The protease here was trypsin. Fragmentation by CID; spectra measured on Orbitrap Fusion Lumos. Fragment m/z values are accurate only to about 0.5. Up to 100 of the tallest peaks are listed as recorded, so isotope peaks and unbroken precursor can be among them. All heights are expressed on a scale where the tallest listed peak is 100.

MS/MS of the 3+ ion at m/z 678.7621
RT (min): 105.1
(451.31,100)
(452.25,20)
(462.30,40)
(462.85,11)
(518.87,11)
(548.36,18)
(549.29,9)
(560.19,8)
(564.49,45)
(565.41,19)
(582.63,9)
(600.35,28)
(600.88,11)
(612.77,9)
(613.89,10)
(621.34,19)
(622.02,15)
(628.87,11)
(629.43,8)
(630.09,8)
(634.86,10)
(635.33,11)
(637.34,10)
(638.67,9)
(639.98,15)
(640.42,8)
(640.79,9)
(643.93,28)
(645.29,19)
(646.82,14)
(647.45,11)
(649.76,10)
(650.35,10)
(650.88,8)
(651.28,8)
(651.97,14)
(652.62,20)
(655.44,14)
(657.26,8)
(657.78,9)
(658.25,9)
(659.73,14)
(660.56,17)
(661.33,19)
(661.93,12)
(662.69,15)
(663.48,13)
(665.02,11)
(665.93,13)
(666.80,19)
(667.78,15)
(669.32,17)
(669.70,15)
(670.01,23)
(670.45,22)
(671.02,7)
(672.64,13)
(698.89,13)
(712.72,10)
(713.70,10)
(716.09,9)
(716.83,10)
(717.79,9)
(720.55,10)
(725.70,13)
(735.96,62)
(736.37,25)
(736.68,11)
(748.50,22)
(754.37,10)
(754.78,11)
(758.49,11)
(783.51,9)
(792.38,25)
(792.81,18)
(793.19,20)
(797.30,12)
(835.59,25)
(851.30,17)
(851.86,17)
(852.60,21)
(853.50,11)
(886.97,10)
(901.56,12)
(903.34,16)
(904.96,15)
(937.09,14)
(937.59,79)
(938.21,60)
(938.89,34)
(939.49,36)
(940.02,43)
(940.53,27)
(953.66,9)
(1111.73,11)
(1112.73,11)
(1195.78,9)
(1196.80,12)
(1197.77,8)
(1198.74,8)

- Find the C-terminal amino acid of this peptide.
  The residue is lysine (K).

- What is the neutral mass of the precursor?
  In daltons, 2033.264, from (m/z − 1.00728) × 3.

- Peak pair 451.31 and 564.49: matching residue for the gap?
  The match is leucine or isoleucine (L/I): gap 113.18, residue mass 113.08.

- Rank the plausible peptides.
  (tmtpro)-AK(tmtpro)DLYSALIK(tmtpro) (0.99)

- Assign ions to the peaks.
  451.31 y1; 452.25 y1 13C; 462.30 b3^2; 564.49 y2; 565.41 y2 13C; 600.35 b5^2; 613.89 y8^2; 643.93 b6^2; 735.96 b8^2; 748.50 y4; 835.59 y5; 1111.73 y7

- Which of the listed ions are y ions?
  y1, y2, y4, y5, y7 and y8.

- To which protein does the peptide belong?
  CAAX prenyl protease 1 homolog (ZMPSTE24, O75844), residues 428 to 437.

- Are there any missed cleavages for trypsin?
  Cleavage was missed after K2, for a total of 1.